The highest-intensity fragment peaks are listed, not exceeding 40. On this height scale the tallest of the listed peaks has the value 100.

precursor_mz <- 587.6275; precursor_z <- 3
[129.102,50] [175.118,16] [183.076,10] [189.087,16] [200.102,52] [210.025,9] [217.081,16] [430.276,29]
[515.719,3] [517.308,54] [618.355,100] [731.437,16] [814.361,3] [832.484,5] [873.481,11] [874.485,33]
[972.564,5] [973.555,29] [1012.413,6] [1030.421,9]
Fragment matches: 175.118: y1, 430.276: y4, 517.308: y5, 618.355: y6, 731.437: y7, 832.484: y8, 217.081: b2, 814.361: b7, 1030.421: b9, 515.719: b9++, 1012.413: b9-H2O, 189.087: a2
Match: SEKPDQEDTLTSGVVR
P(correct): 99%
Elemental formula: C72H121N21O30
Calculated mass: 1759.8588 Da
Precursor mass error: +1.0 ppm
Intensity explained: 58%
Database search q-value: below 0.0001
Source protein: Cold shock DNA-binding domain protein (PP_0636, Q88Q61)
Protein's organism: Pseudomonas putida
Order not fixed by the main ion series: S1-E2, K3-E7, G13-V15

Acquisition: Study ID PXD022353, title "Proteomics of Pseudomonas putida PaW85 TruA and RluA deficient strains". This one is from Pseudomonas putida KT2440. Recorded for this sample: strain: PaW85 (KT2440 isogenic); material: whole cells; genotype: truA deletion; medium: M9 glucose + casamino acids; time: mid-log phase. Cleaved with trypsin. The mass spectrometer used for acquisition was LTQ Orbitrap XL.